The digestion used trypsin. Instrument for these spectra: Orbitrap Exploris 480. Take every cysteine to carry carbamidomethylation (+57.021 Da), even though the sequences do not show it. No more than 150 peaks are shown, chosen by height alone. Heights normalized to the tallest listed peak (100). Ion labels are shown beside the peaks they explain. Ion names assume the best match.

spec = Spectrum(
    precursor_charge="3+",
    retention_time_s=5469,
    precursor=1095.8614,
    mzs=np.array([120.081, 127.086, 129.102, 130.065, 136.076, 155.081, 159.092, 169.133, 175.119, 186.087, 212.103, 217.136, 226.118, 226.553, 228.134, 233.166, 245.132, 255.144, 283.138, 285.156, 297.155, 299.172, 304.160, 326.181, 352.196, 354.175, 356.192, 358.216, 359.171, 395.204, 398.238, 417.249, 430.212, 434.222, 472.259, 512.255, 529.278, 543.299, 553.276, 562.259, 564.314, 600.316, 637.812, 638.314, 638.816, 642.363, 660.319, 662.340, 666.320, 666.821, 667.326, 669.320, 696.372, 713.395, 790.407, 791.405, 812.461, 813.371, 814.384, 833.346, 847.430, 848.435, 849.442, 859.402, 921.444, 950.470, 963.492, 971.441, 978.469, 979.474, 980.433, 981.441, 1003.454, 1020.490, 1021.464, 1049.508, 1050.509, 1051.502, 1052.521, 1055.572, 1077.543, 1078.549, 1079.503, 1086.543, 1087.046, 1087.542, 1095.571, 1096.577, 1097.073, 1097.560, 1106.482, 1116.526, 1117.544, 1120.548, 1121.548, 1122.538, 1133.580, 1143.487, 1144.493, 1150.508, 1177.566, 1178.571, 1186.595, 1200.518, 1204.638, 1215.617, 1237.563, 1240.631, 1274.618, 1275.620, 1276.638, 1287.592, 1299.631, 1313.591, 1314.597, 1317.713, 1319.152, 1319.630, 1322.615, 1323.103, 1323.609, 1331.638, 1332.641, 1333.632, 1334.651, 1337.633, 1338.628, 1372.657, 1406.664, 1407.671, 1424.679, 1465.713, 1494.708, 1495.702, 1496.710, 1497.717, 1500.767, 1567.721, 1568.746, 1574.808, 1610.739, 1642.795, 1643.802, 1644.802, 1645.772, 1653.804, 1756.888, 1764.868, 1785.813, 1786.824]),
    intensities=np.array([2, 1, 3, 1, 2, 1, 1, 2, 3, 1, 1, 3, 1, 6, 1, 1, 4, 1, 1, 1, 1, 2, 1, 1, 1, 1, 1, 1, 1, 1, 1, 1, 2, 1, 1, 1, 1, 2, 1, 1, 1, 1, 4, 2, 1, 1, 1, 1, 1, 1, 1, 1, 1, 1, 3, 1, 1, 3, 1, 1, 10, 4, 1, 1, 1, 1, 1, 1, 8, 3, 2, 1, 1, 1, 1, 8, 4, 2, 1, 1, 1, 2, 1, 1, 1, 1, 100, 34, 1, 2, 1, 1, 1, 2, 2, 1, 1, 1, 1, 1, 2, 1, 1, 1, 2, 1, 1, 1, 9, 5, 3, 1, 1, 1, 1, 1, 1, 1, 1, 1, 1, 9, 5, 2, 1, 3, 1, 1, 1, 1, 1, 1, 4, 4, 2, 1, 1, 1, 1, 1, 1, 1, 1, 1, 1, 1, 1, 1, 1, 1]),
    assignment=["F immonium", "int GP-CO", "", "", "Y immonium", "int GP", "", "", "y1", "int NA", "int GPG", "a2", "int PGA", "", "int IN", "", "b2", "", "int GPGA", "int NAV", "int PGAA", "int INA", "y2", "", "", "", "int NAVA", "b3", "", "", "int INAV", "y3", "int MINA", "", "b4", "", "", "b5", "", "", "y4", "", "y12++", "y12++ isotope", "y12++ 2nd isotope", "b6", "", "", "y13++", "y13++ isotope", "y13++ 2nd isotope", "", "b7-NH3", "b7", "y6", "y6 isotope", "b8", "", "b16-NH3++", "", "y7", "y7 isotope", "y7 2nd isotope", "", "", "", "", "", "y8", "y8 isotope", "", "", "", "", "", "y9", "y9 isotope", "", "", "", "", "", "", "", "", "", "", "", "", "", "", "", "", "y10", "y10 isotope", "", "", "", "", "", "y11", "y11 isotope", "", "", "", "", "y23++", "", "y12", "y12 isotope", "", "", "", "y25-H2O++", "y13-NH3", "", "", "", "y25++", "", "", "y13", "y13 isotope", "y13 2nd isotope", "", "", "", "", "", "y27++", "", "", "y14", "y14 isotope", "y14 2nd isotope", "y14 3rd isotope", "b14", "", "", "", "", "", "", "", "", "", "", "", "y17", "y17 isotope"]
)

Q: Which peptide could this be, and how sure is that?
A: LMINAVAVKDGQMESGFYGPGAAMGPEFLER (confident)